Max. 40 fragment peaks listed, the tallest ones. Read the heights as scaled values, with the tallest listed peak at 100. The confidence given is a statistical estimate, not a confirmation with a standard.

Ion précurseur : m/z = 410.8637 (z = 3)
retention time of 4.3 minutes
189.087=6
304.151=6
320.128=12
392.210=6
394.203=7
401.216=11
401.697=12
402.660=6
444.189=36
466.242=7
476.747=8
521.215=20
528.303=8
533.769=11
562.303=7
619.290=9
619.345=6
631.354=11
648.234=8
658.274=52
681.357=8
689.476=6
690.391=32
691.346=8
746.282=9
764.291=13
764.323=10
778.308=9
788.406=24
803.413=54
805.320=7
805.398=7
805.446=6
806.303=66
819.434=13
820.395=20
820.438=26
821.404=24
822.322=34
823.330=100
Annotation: c3+ (466.242), c7++ (476.747), c8++ (533.769)
Candidate: EYRDKDKNY 80%; or none of these 20%
Measured neutral mass: 1229.569 Da

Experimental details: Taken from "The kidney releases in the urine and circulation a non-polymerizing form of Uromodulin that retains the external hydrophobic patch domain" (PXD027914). Material from Homo sapiens was analysed. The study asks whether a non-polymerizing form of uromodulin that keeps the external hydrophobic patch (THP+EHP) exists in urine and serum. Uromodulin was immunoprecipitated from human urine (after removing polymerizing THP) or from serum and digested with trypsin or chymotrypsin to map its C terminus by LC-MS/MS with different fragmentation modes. The sample: method: Orbitrap Fusion Lumos, chymotrypsin digest, EThcD. Cleavage enzyme: chymotrypsin. The experiment used EThcD for fragmentation.